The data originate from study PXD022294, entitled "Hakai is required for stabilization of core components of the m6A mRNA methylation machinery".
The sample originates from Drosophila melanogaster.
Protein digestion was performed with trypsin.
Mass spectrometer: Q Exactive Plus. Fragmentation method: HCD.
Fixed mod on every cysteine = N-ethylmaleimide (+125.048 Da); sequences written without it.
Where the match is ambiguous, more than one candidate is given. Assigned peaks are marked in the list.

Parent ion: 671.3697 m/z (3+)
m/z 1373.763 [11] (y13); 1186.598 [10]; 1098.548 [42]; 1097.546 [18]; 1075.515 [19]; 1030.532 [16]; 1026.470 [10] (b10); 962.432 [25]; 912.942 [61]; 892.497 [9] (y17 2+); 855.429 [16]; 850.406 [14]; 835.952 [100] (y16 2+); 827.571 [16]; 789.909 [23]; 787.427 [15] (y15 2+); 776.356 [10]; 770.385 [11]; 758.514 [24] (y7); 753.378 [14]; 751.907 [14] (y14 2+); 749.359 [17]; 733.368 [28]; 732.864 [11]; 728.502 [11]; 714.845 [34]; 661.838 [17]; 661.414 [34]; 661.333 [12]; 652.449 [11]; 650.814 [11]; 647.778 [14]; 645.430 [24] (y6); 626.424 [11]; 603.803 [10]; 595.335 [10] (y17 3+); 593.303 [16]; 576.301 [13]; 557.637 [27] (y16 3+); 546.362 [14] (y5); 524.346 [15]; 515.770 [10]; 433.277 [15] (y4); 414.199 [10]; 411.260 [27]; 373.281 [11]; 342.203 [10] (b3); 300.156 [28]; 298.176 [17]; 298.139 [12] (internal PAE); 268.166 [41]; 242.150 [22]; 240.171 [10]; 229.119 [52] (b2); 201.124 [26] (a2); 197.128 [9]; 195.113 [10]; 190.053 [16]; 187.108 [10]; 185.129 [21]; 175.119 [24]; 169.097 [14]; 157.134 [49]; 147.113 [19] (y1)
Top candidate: IDLPAEGDTNEVIVITGKK
Assignment confidence: high
Lower-ranked matches: nothing close
Modifications: none | Chemical formula: C88H150N22O31 | Calculated mass: 2011.0837 Da | Precursor error: +1.8 ppm | Share of listed intensity explained: 31% | Neutral mass: 2011.087 Da | Order taken from the database: I1-D2, G7-N10, E11-V12, T16-K18